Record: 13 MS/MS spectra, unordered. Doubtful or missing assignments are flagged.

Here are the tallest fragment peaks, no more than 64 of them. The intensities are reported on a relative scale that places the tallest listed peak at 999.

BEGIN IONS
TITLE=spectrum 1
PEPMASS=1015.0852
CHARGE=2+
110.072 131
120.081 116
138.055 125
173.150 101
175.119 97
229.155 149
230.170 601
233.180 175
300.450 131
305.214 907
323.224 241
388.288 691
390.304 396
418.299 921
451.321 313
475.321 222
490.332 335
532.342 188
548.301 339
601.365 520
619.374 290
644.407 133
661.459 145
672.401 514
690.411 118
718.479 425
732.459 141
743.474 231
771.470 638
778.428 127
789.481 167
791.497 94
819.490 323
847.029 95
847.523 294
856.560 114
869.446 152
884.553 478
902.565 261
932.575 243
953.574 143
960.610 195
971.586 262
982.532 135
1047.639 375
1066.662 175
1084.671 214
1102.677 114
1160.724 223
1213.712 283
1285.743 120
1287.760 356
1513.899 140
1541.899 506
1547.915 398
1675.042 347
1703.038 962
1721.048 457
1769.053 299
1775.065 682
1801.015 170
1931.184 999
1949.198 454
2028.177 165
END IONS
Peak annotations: 229.155 = y2, 661.459 = y3, 718.479 = y4, 847.523 = y5, 960.610 = y6, 1047.639 = y7, 1160.724 = y8, 418.299 = b1, 475.321 = b2, 532.342 = b3, 869.446 = b6, 982.532 = b7, 1801.015 = b12, 1513.899 = y13-H3PO4, 601.365 = b4-H3PO4, 672.401 = b5-H3PO4, 771.470 = b6-H3PO4, 884.553 = b7-H3PO4, 971.586 = b8-H3PO4, 1084.671 = b9-H3PO4, 1213.712 = b10-H3PO4, 1703.038 = b12-H3PO4, 390.304 = a1, 490.332 = GK[+304.2071] internal, 619.374 = EGK[+304.2071] internal, 732.459 = LEGK[+304.2071] internal, 305.214 = tag ion
ID: [+304.2071]-LGGS[+79.9663]AVISLEGK[+304.2071]PL - near certain
Share of listed intensity explained: 49% | Bond coverage: 10 of 13 | Measured neutral mass: 2028.156 Da

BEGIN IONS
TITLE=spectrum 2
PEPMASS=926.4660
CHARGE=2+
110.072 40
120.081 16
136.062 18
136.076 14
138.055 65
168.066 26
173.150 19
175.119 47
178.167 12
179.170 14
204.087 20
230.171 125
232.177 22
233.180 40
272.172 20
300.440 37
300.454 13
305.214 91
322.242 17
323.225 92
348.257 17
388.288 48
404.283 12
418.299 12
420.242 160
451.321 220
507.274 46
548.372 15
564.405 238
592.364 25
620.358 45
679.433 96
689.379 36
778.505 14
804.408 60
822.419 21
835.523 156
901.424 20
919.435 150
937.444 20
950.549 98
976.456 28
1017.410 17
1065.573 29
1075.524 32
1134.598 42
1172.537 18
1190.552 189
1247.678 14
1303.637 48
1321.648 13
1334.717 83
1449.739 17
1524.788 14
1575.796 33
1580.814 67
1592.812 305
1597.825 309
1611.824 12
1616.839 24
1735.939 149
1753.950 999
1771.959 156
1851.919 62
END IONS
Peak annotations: 451.321 = y1, 564.405 = y2, 679.433 = y3, 778.505 = y4, 835.523 = y5, 950.549 = y6, 1065.573 = y7, 420.242 = b1, 507.274 = b2, 620.358 = b3, 1017.410 = b6, 1134.598 = y8-H3PO4, 1247.678 = y9-H3PO4, 1334.717 = y10-H3PO4, 689.379 = b4-H3PO4, 804.408 = b5-H3PO4, 919.435 = b6-H3PO4, 976.456 = b7-H3PO4, 1075.524 = b8-H3PO4, 1190.552 = b9-H3PO4, 1303.637 = b10-H3PO4, 592.364 = a3, 1851.919 = precursor, 305.214 = tag ion
ID: [+304.2071]-DSLS[+79.9663]DDGVDLK[+304.2071] - near certain
Share of listed intensity explained: 40% | Bond coverage: 10 of 10 | Measured neutral mass: 1850.917 Da

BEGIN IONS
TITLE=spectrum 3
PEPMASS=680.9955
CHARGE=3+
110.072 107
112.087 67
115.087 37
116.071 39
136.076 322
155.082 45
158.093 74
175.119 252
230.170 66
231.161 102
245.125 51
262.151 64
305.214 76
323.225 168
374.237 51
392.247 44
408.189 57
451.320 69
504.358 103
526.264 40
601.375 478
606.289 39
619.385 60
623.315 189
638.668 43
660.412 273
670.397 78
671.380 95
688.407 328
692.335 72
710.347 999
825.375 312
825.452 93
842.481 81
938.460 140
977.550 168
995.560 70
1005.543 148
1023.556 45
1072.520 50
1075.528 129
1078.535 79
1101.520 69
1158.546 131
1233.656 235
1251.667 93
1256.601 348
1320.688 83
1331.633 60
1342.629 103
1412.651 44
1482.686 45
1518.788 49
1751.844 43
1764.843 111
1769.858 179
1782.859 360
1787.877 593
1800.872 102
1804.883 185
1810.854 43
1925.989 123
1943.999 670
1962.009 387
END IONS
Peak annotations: 175.119 = y1, 262.151 = y2, 526.264 = y4, 623.315 = y5, 710.347 = y6, 825.375 = y7, 938.460 = y8, 1101.520 = y9, 1158.546 = y10, 231.161 = b1++, 619.385 = b3, 1331.633 = b9, 158.093 = y1-NH3, 245.125 = y2-NH3, 408.189 = y3-NH3, 606.289 = y5-NH3, 692.335 = y6-H2O, 1482.686 = y14-H3PO4, 601.375 = b3-H2O, 688.407 = b4-H3PO4, 842.481 = b6-H3PO4, 1005.543 = b7-H3PO4, 1233.656 = b9-H3PO4, 1320.688 = b10-H3PO4, 1518.788 = b12-H3PO4, 504.358 = a2, 155.082 = PG internal, 112.087 = imm(R-NH3), 136.076 = imm(Y), 305.214 = tag ion
ID: [+304.2071]-RASS[+79.9663]PGYIDSPTYSR - very likely; alternatively [+304.2071]-RAS[+79.9663]SPGYIDSPTYSR - long shot
The site of the modification is ambiguous.
Share of listed intensity explained: 48% | Bond coverage: 11 of 14 | Measured neutral mass: 2039.965 Da

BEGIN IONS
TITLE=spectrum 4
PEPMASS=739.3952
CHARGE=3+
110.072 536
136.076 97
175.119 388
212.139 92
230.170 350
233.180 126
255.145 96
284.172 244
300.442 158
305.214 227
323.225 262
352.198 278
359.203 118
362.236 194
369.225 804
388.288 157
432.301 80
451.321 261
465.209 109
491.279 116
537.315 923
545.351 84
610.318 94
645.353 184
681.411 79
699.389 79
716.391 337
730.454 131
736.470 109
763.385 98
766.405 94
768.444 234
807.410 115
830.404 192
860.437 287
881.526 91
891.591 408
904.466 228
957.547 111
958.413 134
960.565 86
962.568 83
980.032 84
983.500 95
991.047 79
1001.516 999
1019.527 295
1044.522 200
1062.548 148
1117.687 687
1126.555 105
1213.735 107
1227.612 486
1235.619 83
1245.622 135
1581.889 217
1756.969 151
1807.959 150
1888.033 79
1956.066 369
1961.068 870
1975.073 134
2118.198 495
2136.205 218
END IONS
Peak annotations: 175.119 = y1, 369.225 = y3, 537.315 = y5, 362.236 = b1, 891.591 = b3, 1117.687 = b5, 255.145 = y2-NH3, 352.198 = y3-NH3, 807.410 = y9-H3PO4, 904.466 = y10-H3PO4, 1001.516 = y11-H3PO4, 1227.612 = y13-H3PO4, 1756.969 = y15-H3PO4, 1581.889 = b11-H3PO4, 305.214 = tag ion
ID: [+304.2071]-GPK[+304.2071]PEPPGSGS[+79.9663]PAPPR - very likely; alternatively [+304.2071]-GPK[+304.2071]PEPPGS[+79.9663]GSPAPPR - long shot
The site of the modification is ambiguous.
Share of listed intensity explained: 41% | Bond coverage: 6 of 15 | Measured neutral mass: 2215.164 Da

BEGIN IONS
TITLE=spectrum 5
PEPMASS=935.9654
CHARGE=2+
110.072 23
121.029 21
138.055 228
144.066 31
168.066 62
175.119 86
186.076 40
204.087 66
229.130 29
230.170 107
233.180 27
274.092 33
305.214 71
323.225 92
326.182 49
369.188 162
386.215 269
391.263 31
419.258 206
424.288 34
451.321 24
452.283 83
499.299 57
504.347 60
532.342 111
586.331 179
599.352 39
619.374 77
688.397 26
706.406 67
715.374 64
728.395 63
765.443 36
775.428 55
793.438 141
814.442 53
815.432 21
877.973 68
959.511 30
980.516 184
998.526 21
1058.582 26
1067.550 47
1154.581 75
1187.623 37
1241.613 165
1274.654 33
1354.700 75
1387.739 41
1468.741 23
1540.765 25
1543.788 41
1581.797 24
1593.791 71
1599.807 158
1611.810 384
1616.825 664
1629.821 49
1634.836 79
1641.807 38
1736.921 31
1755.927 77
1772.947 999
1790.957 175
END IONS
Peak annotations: 175.119 = y1, 386.215 = y4, 499.299 = y5, 586.331 = y6, 715.374 = y7, 814.442 = y8, 419.258 = b1, 532.342 = b2, 619.374 = b3, 706.406 = b4, 793.438 = b5, 369.188 = y4-NH3, 980.516 = y10-H3PO4, 1067.550 = y11-H3PO4, 1154.581 = y12-H3PO4, 1241.613 = y13-H3PO4, 1354.700 = y14-H3PO4, 688.397 = b4-H2O, 775.428 = b5-H2O, 959.511 = b7-H3PO4, 1058.582 = b8-H3PO4, 1187.623 = b9-H3PO4, 1274.654 = b10-H3PO4, 1387.739 = b11-H3PO4, 391.263 = a1, 504.347 = a2, 765.443 = a5, 305.214 = tag ion
ID: [+304.2071]-NISSSPS[+79.9663]VESLPGGR - likely; alternatively [+304.2071]-NISSS[+79.9663]PSVESLPGGR - long shot
The site of the modification is ambiguous.
Measured neutral mass: 1869.916 Da

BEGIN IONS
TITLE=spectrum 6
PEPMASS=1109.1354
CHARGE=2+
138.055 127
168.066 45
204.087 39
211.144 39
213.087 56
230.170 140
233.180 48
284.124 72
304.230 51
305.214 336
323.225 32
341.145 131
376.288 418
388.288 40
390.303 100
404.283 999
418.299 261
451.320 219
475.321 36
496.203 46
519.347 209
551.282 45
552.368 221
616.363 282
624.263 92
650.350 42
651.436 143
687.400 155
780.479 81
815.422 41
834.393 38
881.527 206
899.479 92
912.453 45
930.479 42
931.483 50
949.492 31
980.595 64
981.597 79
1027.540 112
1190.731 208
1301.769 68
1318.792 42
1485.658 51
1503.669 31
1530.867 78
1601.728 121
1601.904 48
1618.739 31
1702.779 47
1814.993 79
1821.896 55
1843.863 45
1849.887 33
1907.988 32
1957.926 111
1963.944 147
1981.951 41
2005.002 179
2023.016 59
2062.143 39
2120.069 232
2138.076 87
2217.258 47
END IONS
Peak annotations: 451.320 = y1, 552.368 = y2, 651.436 = y3, 780.479 = y4, 881.527 = y5, 980.595 = y6, 1190.731 = y8, 1318.792 = y9, 1530.867 = y11, 1601.904 = y12, 404.283 = b1, 616.363 = b3, 687.400 = b4, 899.479 = b6, 1027.540 = b7, 1301.769 = y9-NH3, 376.288 = a1, 2217.258 = precursor, 211.144 = PI internal, 213.087 = PD internal, 284.124 = PDA internal, 341.145 = PDQ internal, 496.203 = PDAPD internal, 551.282 = PDQPI internal, 624.263 = PDAPDQ internal, 650.350 = PDQPIV internal, 305.214 = tag ion
ID: [+304.2071]-VPDAPDQPIVTEVTK[+304.2071] - near certain
Share of listed intensity explained: 60% | Bond coverage: 11 of 14 | Measured neutral mass: 2216.256 Da

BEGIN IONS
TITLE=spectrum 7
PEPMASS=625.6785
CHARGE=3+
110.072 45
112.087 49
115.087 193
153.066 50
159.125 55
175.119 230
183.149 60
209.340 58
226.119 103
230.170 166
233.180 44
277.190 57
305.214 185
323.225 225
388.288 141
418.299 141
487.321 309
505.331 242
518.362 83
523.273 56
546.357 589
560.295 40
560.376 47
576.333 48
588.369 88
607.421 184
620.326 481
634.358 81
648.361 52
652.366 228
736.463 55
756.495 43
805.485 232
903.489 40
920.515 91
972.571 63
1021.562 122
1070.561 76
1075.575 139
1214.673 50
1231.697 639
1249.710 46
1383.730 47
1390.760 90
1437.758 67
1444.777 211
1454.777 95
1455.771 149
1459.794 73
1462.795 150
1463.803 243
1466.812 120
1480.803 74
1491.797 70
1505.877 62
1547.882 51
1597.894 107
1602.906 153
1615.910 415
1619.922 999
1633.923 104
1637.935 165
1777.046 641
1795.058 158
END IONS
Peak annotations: 175.119 = y1, 607.421 = y2, 736.463 = y3, 546.357 = b2, 756.495 = b4, 972.571 = b6, 805.485 = y4-H3PO4, 920.515 = y5-H3PO4, 1021.562 = y6-H3PO4, 1231.697 = y8-H3PO4, 518.362 = a2, 112.087 = imm(R-NH3), 305.214 = tag ion
ID: [+42.0106]-AK[+304.2071]PLTDS[+79.9663]EK[+304.2071]R - near certain
Share of listed intensity explained: 25% | Bond coverage: 6 of 9 | Measured neutral mass: 1874.014 Da

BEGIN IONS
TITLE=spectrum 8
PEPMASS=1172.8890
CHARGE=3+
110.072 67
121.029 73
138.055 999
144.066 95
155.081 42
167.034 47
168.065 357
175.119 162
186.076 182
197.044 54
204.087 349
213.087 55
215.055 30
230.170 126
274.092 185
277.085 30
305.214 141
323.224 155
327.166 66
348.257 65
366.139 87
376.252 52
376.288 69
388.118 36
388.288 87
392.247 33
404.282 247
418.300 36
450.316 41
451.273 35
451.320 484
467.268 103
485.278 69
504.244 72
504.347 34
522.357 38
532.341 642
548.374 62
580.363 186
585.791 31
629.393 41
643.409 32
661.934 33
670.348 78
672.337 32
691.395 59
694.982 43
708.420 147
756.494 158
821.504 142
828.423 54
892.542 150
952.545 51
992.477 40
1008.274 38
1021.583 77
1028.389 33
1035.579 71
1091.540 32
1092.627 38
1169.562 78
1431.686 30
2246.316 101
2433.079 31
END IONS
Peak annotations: 451.320 = y1, 580.363 = y2, 708.420 = y3, 821.504 = y4, 892.542 = y5, 1021.583 = y6, 1092.627 = y7, 404.282 = b1, 532.341 = b2, 629.393 = b3, 952.545 = b6, 691.395 = y3-NH3, 1035.579 = b7-H3PO4, 376.288 = a1, 504.347 = a2, 305.214 = tag ion
ID: [+304.2071]-VQPPPET[+79.9663]PAEEEM[+15.9949]ETETEAEALQEK[+304.2071] - likely; alternatively [+304.2071]-VQPPPETPAEEEM[+15.9949]ETET[+79.9663]EAEALQEK[+304.2071] - long shot; alternatively [+304.2071]-VQPPPETPAEEEM[+15.9949]ET[+79.9663]ETEAEALQEK[+304.2071] - long shot
The site of the modification is ambiguous.
Measured neutral mass: 3515.645 Da

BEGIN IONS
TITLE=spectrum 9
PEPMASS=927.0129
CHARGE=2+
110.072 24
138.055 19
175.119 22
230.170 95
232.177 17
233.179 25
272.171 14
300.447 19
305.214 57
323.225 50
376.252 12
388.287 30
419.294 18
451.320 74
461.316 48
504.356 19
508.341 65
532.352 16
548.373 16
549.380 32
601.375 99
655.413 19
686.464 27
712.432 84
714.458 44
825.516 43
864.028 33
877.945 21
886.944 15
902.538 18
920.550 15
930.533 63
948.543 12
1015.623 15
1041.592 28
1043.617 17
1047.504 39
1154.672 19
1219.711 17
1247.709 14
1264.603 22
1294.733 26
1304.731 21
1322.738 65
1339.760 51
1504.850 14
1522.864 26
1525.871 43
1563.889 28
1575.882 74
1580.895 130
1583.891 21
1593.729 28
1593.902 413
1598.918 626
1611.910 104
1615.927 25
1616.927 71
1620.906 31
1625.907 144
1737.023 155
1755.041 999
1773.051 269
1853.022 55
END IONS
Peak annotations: 451.320 = y1, 508.341 = y2, 655.413 = y3, 712.432 = y4, 825.516 = y5, 1041.592 = y7, 1154.672 = y8, 461.316 = b1, 532.352 = b2, 1294.733 = y10-H3PO4, 601.375 = b3-H3PO4, 714.458 = b4-H3PO4, 930.533 = b6-H3PO4, 1043.617 = b7-H3PO4, 1247.709 = b9-H3PO4, 1304.731 = b10-H3PO4, 504.356 = a2, 1853.022 = precursor, 305.214 = tag ion
ID: [+304.2071]-RAS[+79.9663]LSEIGFGK[+304.2071] - very likely
Share of listed intensity explained: 17% | Bond coverage: 9 of 10 | Measured neutral mass: 1852.011 Da

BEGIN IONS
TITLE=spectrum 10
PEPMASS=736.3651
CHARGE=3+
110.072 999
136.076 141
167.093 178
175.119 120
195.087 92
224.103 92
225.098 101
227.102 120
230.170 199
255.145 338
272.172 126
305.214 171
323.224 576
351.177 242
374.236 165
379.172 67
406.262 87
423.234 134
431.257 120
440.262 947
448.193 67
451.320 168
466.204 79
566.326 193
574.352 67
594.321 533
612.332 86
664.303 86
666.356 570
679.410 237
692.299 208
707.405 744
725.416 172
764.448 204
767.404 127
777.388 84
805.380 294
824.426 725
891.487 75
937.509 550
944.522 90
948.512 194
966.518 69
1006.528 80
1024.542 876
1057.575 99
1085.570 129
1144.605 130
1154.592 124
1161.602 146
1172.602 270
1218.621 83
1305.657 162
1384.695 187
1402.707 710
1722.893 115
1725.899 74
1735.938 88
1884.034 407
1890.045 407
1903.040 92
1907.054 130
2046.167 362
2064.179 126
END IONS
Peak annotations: 175.119 = y1, 272.172 = y2, 440.262 = y4, 666.356 = y6, 767.404 = y7, 824.426 = y8, 937.509 = y9, 1024.542 = y10, 1161.602 = y11, 1218.621 = y12, 1305.657 = y13, 1402.707 = y14, 692.299 = b3, 805.380 = b4, 255.145 = y2-NH3, 423.234 = y4-NH3, 1006.528 = y10-H2O, 1384.695 = y14-H2O, 431.257 = b2-H3PO4, 594.321 = b3-H3PO4, 707.405 = b4-H3PO4, 891.487 = b6-H3PO4, 948.512 = b7-H3PO4, 1085.570 = b8-H3PO4, 1172.602 = b9-H3PO4, 664.303 = a3, 777.388 = a4, 167.093 = GH-CO internal, 195.087 = GH internal, 225.098 = HS internal, 227.102 = PE internal, 379.172 = PSGH internal, 466.204 = PSGHS internal, 110.072 = imm(H), 136.076 = imm(Y), 305.214 = tag ion
ID: [+304.2071]-S[+79.9663]GYIPSGHSLGTPEPAPR - near certain
Share of listed intensity explained: 68% | Bond coverage: 13 of 17 | Measured neutral mass: 2206.073 Da

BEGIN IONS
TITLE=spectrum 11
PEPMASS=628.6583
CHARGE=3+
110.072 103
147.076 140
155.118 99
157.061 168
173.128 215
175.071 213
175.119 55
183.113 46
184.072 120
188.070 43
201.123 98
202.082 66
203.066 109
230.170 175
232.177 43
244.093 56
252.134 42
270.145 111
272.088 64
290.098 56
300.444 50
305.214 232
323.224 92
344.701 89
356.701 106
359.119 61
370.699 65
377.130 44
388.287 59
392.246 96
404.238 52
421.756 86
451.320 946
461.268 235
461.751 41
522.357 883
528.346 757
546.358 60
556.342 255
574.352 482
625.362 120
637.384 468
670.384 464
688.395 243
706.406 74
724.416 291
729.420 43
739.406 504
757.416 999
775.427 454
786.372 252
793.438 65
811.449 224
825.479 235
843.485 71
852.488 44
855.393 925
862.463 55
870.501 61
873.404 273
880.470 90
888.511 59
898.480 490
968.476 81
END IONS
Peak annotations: 451.320 = y1, 522.357 = y2, 637.384 = y3, 724.416 = y4, 811.449 = y5, 898.480 = y6, 392.246 = b1, 786.372 = b4, 873.404 = b5, 706.406 = y4-H2O, 793.438 = y5-H2O, 880.470 = y6-H2O, 461.268 = b2-H3PO4, 574.352 = b3-H3PO4, 688.395 = b4-H3PO4, 775.427 = b5-H3PO4, 855.393 = b5-H2O, 888.511 = b6-H3PO4, 968.476 = b6-H2O, 147.076 = SS-CO internal, 157.061 = SS-H2O internal, 173.128 = SI-CO internal, 175.071 = SS internal, 183.113 = SI-H2O internal, 184.072 = NS-H2O internal, 201.123 = SI internal, 202.082 = NS internal, 203.066 = SD internal, 272.088 = SSD-H2O internal, 290.098 = SSD internal, 377.130 = SSSD internal, 305.214 = tag ion
ID: [+304.2071]-SS[+79.9663]LNSISSSDAK[+304.2071] - near certain
Share of listed intensity explained: 62% | Bond coverage: 9 of 11 | Measured neutral mass: 1882.953 Da

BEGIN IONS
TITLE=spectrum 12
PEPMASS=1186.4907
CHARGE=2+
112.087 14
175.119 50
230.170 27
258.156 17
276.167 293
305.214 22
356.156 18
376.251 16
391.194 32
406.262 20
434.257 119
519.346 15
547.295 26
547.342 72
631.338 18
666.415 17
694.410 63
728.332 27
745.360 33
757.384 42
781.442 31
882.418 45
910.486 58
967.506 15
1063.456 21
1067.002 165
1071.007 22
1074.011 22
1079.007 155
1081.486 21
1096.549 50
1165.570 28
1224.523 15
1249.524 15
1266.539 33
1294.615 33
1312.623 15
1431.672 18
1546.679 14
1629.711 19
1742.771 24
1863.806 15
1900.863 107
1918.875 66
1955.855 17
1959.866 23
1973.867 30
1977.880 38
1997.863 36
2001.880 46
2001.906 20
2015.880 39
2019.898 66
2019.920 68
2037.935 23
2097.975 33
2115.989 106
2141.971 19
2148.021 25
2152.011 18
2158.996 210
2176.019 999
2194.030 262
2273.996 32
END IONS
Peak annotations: 175.119 = y1, 276.167 = y2, 391.194 = y3, 547.295 = y4, 434.257 = b1, 547.342 = b2, 694.410 = b3, 781.442 = b4, 910.486 = b5, 967.506 = b6, 1096.549 = b7, 258.156 = y2-H2O, 745.360 = y6-H3PO4, 882.418 = y7-H3PO4, 1165.570 = b8-H3PO4, 1294.615 = b9-H3PO4, 1431.672 = b10-H3PO4, 406.262 = a1, 519.346 = a2, 666.415 = a3, 112.087 = imm(R-NH3), 305.214 = tag ion
ID: [+304.2071]-ELFSEGES[+79.9663]EHS[+79.9663]ERDTR - near certain
Share of listed intensity explained: 26% | Bond coverage: 11 of 15 | Measured neutral mass: 2370.967 Da

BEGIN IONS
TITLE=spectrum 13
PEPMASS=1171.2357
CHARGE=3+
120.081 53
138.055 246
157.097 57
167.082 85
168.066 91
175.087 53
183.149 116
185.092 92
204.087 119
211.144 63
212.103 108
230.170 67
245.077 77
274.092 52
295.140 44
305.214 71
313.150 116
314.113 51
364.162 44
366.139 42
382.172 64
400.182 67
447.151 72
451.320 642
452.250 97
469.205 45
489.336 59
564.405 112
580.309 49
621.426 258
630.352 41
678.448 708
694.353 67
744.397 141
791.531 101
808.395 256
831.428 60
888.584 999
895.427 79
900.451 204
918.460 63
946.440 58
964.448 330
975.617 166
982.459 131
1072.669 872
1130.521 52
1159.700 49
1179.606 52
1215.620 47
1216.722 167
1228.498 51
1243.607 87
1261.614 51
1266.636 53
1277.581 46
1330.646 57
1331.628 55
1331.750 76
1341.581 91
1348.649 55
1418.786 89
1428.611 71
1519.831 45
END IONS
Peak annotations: 451.320 = y1, 564.405 = y2, 621.426 = y3, 678.448 = y4, 791.531 = y5, 888.584 = y6, 975.617 = y7, 1072.669 = y8, 1159.700 = y9, 1216.722 = y10, 1331.750 = y11, 1418.786 = y12, 1519.831 = y13, 452.250 = b1, 580.309 = b2, 694.353 = b3, 808.395 = b4, 895.427 = b5, 982.459 = b6, 630.352 = b3-CH4SO, 744.397 = b4-CH4SO, 831.428 = b5-CH4SO, 918.460 = b6-CH4SO, 964.448 = b6-H2O, 1228.498 = b8-H2O, 1261.614 = b9-H3PO4, 1341.581 = b9-H2O, 1348.649 = b10-H3PO4, 1428.611 = b10-H2O, 157.097 = SP-CO internal, 167.082 = SP-H2O internal, 183.149 = PL-CO internal, 185.092 = SP internal, 211.144 = PL internal, 212.103 = PN internal, 295.140 = PNT-H2O internal, 313.150 = PNT internal, 400.182 = SPNT internal, 120.081 = imm(F), 305.214 = tag ion
ID: [+304.2071]-M[+15.9949]QNNSSPS[+79.9663]ISPNTSFTSDGSPSPLGGIK[+304.2071] - toss-up; alternatively [+304.2071]-M[+15.9949]QNNSS[+79.9663]PSISPNTSFTSDGSPSPLGGIK[+304.2071] - long shot; alternatively [+304.2071]-M[+15.9949]QNNSSPSIS[+79.9663]PNTSFTSDGSPSPLGGIK[+304.2071] - long shot
The site of the modification is ambiguous.
Measured neutral mass: 3510.685 Da

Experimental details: Organism: Homo sapiens. SP3 digestion with Lys-C/trypsin, serial TiO2 then Fe-NTA phosphopeptide enrichment, TMTpro labelling, high-pH reversed-phase fractionation into 12 fractions, nanoLC C18 on Q Exactive HF-X, MS2 by HCD. Cleavage enzyme: trypsin. The instrument in this experiment was Q Exactive HF-X. Processing: isotope clusters collapsed and converted to charge 1; other peaks left as measured.